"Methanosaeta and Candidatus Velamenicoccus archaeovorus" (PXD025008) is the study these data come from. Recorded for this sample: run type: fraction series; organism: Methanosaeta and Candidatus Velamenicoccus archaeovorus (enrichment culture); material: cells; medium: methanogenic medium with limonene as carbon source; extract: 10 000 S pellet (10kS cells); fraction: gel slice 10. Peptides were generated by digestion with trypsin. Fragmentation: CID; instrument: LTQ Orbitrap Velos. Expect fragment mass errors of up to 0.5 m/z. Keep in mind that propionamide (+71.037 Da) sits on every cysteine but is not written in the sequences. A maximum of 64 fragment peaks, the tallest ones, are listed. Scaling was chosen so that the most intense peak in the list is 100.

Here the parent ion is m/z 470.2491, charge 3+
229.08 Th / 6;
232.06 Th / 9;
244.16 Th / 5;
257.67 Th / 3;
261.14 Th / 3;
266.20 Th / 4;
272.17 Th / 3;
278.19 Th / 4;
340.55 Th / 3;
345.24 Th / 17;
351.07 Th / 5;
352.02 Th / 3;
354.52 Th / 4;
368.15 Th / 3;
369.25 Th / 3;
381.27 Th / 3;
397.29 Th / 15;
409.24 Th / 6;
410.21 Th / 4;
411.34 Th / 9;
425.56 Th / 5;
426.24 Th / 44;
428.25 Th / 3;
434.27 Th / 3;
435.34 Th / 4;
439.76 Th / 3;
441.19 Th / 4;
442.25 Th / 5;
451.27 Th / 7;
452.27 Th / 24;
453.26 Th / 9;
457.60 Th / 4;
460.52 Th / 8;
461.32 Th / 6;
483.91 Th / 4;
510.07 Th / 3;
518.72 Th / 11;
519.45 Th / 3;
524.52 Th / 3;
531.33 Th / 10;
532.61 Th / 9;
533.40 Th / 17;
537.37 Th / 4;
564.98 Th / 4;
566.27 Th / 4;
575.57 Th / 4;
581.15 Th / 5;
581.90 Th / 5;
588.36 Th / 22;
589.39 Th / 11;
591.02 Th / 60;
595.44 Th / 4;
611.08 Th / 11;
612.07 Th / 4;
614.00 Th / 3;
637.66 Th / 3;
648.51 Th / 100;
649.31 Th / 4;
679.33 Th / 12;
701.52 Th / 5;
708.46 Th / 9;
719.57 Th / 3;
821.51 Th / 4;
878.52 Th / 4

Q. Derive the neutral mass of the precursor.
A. 1407.725 Da [(m/z − 1.00728) × 3].

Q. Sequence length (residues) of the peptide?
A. It has 13 residues.

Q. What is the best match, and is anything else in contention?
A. IDDVHGALGWLGR
Confidence: very strong

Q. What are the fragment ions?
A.
648.51	y12++
591.02	y11++
588.36	y5
345.24	y3
533.40	y10++
531.33	y4
708.46	b7
232.06	y2
411.34	b8++
229.08	b2
701.52	y6
821.51	b8
483.91	y9++
878.52	b9
439.76	b9++